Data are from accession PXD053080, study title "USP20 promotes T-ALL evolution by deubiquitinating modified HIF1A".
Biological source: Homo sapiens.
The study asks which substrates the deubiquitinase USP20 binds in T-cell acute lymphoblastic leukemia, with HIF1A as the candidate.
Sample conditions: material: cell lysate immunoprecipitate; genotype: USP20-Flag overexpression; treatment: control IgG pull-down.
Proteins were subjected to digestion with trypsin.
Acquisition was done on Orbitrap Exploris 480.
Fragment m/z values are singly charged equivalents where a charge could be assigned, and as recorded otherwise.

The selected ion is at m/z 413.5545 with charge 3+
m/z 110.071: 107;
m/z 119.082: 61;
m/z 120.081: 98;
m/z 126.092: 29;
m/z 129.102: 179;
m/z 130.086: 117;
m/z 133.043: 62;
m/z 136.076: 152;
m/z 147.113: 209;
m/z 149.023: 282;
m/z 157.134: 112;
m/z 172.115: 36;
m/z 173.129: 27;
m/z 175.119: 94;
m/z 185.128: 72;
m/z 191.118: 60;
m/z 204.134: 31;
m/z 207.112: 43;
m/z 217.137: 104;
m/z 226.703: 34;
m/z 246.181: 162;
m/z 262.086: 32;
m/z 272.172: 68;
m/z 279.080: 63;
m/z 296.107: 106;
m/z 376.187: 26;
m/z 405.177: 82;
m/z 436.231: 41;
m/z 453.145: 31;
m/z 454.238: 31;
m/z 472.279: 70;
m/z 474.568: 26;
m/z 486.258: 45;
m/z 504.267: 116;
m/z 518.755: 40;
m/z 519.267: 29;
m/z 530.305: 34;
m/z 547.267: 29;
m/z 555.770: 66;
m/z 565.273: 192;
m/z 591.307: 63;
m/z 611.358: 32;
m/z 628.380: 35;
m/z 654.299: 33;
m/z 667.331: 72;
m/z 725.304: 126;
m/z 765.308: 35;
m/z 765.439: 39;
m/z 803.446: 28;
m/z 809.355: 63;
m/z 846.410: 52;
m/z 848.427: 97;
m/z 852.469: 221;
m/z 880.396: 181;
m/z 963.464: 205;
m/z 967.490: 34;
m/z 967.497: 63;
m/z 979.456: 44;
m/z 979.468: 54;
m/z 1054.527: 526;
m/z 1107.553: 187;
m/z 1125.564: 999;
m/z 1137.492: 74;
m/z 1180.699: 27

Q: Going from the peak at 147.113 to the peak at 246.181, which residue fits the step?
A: A residue mass of 99.068, that of valine (V), matches the observed gap of 99.068.

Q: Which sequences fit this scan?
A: IASDSHRPEVK
Posterior probability: 0.99

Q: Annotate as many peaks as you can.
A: 1125.564 y(10); 1054.527 y(9); 852.469 y(7); 147.113 y(1); 1107.553 y(10)-18; 129.102 y(1)-18; 246.181 y(2); 130.086 y(1)-17; 157.134 a(2); 110.071 immonium H; 185.128 b(2); 472.279 y(4); 967.497 y(8); 765.439 y(6); 628.380 y(5)

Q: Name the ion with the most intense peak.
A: Identity of m/z 1125.564: y(10) - the last 10 residues (ASDSHRPEVK), charge 1+.

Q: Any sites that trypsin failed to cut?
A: No missed cleavages.